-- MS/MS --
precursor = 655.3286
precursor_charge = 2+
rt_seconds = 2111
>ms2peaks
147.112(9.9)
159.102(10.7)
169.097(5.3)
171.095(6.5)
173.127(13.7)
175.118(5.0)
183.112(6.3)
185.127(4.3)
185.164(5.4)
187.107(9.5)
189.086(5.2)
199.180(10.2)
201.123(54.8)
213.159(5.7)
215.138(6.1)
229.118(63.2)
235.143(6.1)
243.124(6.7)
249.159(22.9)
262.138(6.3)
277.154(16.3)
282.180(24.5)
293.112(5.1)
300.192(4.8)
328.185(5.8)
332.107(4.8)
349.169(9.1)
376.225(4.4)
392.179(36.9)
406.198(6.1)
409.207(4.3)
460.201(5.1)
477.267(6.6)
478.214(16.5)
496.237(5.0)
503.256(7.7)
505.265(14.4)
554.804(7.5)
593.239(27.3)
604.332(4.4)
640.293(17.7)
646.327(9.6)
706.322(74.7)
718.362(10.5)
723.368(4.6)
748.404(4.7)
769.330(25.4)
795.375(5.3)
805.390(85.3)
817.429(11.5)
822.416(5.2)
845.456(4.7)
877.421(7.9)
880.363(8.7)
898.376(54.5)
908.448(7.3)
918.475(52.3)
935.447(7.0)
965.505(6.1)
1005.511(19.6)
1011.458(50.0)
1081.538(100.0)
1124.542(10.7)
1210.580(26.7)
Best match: VEYLVLDESDK - 99%
Modified residues: none | Chemical formula: C58H92N12O22 | Theoretical neutral mass: 1308.6449 Da | Mass error: -1.7 ppm | Matched intensity: 62% | Backbone bonds with an ion: 10 of 10 | Order not fixed by the main ion series: none
Identified fragments: 147.11 is y1 | 185.16 is int. LV-CO | 201.12 is a2 | 213.16 is int. LV | 229.12 is b2 | 249.16 is int. YL-CO | 262.14 is y2 | 277.15 is int. YL | 293.11 is int. EY | 328.19 is int. VLD | 332.11 is int. DES | 349.17 is y3 | 392.18 is b3 | 406.20 is int. EYL | 460.20 is y4-H2O | 477.27 is a4 | 478.21 is y4 | 505.27 is b4 | 593.24 is y5 | 604.33 is b5 | 646.33 is precursor-H2O 2+ | 706.32 is y6 | 805.39 is y7 | 918.48 is y8 | 1081.54 is y9 | 1210.58 is y10

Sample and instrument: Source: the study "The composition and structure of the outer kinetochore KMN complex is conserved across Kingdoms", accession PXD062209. The sample analysed here came from Arabidopsis thaliana. Experimental condition: material: cell suspension culture; extract: GSrhino affinity purification, on-bead digest. The digestion used trypsin. Instrument | Q Exactive.